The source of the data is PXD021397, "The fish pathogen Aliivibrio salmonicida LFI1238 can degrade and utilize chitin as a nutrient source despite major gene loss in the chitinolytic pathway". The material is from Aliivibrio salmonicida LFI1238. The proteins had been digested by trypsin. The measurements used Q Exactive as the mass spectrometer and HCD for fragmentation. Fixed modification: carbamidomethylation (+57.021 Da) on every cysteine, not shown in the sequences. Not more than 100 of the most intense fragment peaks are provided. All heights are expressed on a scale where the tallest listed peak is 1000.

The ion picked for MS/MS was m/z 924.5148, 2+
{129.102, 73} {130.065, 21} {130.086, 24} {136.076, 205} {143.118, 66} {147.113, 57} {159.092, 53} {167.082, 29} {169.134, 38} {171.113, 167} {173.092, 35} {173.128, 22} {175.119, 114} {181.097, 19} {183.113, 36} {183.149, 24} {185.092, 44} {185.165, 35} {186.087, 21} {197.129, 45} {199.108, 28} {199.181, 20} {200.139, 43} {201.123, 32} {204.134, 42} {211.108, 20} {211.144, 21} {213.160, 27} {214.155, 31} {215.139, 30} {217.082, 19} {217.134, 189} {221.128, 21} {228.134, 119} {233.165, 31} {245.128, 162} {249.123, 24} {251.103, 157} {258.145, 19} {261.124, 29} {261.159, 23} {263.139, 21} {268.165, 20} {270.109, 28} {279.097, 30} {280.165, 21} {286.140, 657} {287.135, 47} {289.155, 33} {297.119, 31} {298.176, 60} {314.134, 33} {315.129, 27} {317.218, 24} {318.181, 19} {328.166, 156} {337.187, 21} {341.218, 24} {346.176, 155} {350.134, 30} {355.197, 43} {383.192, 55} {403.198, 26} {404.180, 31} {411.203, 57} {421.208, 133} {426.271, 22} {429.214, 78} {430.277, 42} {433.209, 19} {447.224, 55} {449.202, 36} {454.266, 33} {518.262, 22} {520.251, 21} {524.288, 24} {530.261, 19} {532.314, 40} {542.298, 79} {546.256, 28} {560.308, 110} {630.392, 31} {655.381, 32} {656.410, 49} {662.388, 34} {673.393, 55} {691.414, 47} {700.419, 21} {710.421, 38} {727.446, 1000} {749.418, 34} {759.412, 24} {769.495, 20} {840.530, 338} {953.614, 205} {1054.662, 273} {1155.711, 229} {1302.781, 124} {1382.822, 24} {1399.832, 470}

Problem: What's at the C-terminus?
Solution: Arginine, symbol R.

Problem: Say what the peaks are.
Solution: y1 (175.119) | y4 (430.277) | y6 (630.392) | y7 (727.446) | y8 (840.530) | y9 (953.614) | y10 (1054.662) | y11 (1155.711) | y12 (1302.781) | y13 (1399.832) | y13++ (700.419) | b2 (171.113) | b3 (286.140) | b4 (449.202) | b5 (546.256) | y7-NH3 (710.421) | y13-H2O++ (691.414) | a2 (143.118) | a3 (258.145) | a4 (421.208) | a5 (518.262) | int. PS-H2O (167.082) | int. SL-CO (173.128) | int. SL-H2O (183.113) | int. IP-CO (183.149) | int. PS (185.092) | int. TL-H2O (197.129) | int. SL (201.123) | int. IP (211.144) | int. TL (215.139) | int. PF-CO (217.134) | int. FT-CO (221.128) | int. PF (245.128) | int. FT (249.123) | int. DY-CO (251.103) | int. YP (261.124) | int. DY (279.097) | int. IPS-H2O (280.165) | int. IPS (298.176) | int. PFT-H2O (328.166) | int. PFT (346.176) | int. ADY (350.134) | int. PSLG (355.197) | int. PFTT (447.224) | int. PSLGV (454.266) | int. PFTTL (560.308) | int. PFTTLI (673.393) | imm Y (136.076)

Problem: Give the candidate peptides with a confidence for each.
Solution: VADYPFTTLIPSLGVVR
Reliability: 0.99
Runners-up: nothing close

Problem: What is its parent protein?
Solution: GTPase Obg (obg, B6EL43), residues 186 to 202.

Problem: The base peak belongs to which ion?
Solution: At m/z 727.446: y7, corresponding to the last 7 residues (PSLGVVR), charge 1+.

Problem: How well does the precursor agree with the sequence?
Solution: The theoretical m/z is 924.5169, which gives an error of -2.3 ppm.

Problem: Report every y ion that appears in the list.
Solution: y1, y4, y6, y7, y8, y9, y10, y11, y12 and y13.